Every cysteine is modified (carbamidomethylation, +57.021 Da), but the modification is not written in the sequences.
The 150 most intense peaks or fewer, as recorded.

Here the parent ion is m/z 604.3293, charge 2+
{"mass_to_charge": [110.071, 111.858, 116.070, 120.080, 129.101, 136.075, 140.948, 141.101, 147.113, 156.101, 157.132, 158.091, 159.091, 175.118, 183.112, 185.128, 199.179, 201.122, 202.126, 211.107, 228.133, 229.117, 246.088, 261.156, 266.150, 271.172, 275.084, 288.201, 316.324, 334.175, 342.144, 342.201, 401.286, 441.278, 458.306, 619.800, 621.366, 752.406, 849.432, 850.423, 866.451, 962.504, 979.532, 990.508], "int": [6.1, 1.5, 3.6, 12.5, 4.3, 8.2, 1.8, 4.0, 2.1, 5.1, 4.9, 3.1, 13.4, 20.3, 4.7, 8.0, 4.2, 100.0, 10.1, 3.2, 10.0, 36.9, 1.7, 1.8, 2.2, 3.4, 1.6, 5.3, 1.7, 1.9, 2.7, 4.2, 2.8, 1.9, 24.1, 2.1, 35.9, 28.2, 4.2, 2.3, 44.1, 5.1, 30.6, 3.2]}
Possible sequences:
#1 DILNMYGLLR (confident, 99%)
Precursor mass error: +0.8 ppm | Share of listed intensity explained: 80% | Bond coverage: 8 of 9 | From protein: Ssp120 protein (DASC09_042050, A0AAV5QPL9) | Position in protein: 77-86 | Precursor neutral mass: 1206.644 Da | Residues whose order the peaks leave open: D1-I2
Marked peaks:
Y immonium: 136.075
y_1-17: 158.091
y_1: 175.118
a_2: 201.122
a_2 13C: 202.126
b_2-18: 211.107
int. LN: 228.133
b_2: 229.117
int. NM: 246.088
y_2-17: 271.172
y_2: 288.201
int. YGL: 334.175
b_3: 342.201
y_3: 401.286
y_4-17: 441.278
y_4: 458.306
y_5: 621.366
y_6: 752.406
y_7-17: 849.432
y_7: 866.451
y_8-17: 962.504
y_8: 979.532

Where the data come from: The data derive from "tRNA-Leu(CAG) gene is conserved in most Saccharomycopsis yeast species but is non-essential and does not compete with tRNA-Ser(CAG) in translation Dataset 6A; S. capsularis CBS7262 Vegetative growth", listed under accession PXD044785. The sample originates from Saccharomycopsis capsularis. The sample: strain: CBS7262; material: cells; time: vegetative growth, 3 days; medium: YPD agar. Proteins were digested with trypsin. Measurements were performed with Q Exactive as the instrument. Note that fragments of known charge are reported as if singly charged.